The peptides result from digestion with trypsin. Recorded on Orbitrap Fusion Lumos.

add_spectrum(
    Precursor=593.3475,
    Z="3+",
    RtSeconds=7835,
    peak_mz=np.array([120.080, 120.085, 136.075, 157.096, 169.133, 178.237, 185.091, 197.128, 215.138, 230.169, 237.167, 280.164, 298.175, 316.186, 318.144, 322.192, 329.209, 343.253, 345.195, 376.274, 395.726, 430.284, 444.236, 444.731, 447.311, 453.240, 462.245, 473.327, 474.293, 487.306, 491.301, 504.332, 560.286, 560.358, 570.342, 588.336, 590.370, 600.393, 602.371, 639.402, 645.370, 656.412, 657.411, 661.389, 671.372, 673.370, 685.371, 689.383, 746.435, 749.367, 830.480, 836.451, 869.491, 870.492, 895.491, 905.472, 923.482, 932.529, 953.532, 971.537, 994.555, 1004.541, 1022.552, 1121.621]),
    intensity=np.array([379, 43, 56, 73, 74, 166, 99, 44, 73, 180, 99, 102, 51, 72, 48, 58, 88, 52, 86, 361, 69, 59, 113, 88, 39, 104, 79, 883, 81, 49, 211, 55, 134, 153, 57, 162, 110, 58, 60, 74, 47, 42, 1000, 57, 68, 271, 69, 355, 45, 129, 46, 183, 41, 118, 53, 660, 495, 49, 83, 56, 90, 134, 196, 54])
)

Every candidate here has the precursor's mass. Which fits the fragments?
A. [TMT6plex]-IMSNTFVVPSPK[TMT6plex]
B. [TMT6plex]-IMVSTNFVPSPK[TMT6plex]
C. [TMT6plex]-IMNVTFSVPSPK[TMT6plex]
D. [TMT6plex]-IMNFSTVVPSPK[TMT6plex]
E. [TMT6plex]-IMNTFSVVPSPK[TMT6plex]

Candidate E. b and y ions with a match: 11 for A, 10 for B, 11 for C, 12 for D and 14 for E.

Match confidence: 99%
Peaks accounted for: y4 at 657.411, y2 at 473.327, b6-H2O at 905.472, b6 at 923.482, Imm-F at 120.080, y1 at 376.274, b4 at 689.383, b7 at 1022.552, b5 at 836.451, intact tag at 230.169, b3 at 588.336, y3 at 560.358, b7-H2O at 1004.541, y2^2 at 237.167, internal PS at 185.091, a7 at 994.555, y4^2 at 329.209, b2 at 474.293, internal VP-CO at 169.133, y4-H2O at 639.402, internal PS-CO at 157.096, b4-H2O at 671.372, a4 at 661.389, b8 at 1121.621, a6 at 895.491, b1 at 343.253, internal VP at 197.128